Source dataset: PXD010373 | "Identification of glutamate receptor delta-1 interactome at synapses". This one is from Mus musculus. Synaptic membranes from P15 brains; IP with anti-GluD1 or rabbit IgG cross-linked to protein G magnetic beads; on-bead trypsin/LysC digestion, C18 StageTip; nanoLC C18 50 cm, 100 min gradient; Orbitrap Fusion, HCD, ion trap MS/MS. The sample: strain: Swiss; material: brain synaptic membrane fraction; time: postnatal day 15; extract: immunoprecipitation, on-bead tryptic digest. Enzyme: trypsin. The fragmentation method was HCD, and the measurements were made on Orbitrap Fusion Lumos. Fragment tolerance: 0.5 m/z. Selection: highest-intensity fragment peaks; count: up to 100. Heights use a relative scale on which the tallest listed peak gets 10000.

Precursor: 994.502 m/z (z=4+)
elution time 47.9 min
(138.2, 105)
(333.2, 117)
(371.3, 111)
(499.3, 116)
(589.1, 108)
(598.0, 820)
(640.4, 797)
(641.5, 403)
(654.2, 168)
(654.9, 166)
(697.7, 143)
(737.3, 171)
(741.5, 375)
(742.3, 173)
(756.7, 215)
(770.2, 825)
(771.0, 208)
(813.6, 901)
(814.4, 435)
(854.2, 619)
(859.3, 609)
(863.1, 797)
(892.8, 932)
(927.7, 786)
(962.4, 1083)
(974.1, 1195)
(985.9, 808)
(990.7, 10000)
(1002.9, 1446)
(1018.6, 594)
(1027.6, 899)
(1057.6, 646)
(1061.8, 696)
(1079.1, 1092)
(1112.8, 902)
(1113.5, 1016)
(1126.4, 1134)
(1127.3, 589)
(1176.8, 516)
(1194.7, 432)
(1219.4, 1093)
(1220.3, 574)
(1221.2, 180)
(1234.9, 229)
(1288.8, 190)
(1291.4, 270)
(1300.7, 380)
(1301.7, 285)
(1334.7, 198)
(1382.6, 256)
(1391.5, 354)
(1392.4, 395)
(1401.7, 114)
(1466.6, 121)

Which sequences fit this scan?
1. LTRQPTAEGSGSDTHSVESLTAQNLSLHSGTATPPLTGR [near certain]

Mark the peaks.
mz,ion
333.2,y3
371.3,b3
499.3,b4
598.0,y12++
640.4,y6
641.5,y6 isotope
741.5,y7
742.3,y7 isotope
770.2,b15++
813.6,b16++
863.1,b17++
892.8,y26+++
927.7,b18++
962.4,b19-NH3++ or b19-H2O++
1002.9,b29+++
1027.6,b20++
1057.6,y11
1061.8,y21++
1079.1,b32+++
1112.8,b33+++
1113.5,b22++
1126.4,y22++
1176.8,y12-H2O
1194.7,y12
1219.4,y24++
1234.9,b24++
1291.4,b25++
1300.7,b13
1301.7,b13 isotope
1391.5,b27++
1401.7,b14

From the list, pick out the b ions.
b3, b4, b13, b14, b15, b16, b17, b18, b20, b22, b24, b25, b27, b29, b32 and b33.

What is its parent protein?
CAP-Gly domain-containing linker protein 2 (Clip2, Q9Z0H8), residues 146 to 184; the same sequence is also encoded elsewhere (other genes: 1).

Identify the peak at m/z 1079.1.
The peak at m/z 1079.1 is b32+++: the first 32 residues (LTRQPTAEGSGSDTHSVESLTAQNLSLHSGTA), charge 3+.